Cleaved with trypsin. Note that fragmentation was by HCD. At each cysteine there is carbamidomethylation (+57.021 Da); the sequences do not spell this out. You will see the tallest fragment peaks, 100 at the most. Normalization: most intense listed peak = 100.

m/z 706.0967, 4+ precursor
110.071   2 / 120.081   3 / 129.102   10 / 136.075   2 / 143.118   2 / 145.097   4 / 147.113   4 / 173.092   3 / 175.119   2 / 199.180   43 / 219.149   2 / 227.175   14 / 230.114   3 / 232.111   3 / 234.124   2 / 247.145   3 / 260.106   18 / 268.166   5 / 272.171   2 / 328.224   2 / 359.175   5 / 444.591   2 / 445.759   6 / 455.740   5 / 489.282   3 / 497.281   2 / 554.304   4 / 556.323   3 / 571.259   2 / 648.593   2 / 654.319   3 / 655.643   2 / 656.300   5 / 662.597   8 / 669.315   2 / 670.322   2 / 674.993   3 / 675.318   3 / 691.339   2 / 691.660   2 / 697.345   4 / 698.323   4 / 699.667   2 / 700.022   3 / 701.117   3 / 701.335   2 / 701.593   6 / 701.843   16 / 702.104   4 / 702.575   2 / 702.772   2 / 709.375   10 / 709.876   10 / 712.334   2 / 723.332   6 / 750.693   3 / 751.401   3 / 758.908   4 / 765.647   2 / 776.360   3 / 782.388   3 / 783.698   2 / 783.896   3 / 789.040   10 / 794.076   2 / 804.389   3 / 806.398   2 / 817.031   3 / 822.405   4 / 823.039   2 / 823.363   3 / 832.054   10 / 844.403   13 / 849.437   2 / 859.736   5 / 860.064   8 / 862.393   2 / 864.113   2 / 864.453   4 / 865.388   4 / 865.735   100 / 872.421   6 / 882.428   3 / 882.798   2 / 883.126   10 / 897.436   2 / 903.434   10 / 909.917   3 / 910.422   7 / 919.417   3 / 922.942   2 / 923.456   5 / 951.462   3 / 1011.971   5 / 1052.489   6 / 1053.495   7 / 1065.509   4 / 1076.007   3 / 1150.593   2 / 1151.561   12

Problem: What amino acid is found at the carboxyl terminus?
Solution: Lysine [K].

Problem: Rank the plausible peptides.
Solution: LITEDVQGKNCLTNFHGM(ox)DLTRDK
Conf.: 0.99

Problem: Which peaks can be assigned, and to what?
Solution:
| m/z | ion |
|---|---|
| 147.113 | y_1 |
| 951.462 | y_8 |
| 675.318 | y_11²⁺ |
| 782.388 | y_13²⁺ |
| 862.393 | y_14²⁺ |
| 919.417 | y_15²⁺ |
| 1011.971 | y_17²⁺ |
| 674.993 | y_17³⁺ |
| 1076.007 | y_18²⁺ |
| 750.693 | y_19³⁺ |
| 789.040 | y_20³⁺ |
| 832.054 | y_21³⁺ |
| 865.735 | y_22³⁺ |
| 903.434 | y_23³⁺ |
| 227.175 | b_2 |
| 328.224 | b_3 |
| 129.102 | y_1-H2O |
| 910.422 | y_15-H2O²⁺ |
| 199.180 | a_2 |
| 701.593 | prec-H2O⁴⁺ |
| 701.843 | prec-NH3⁴⁺ |
| 110.071 | imm(H) |
| 120.081 | imm(F) |

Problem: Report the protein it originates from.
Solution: Small ribosomal subunit protein eS1 (RPS3A, P61247), residues 86 to 109.

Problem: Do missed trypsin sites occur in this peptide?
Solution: 2, located after K9 and R22.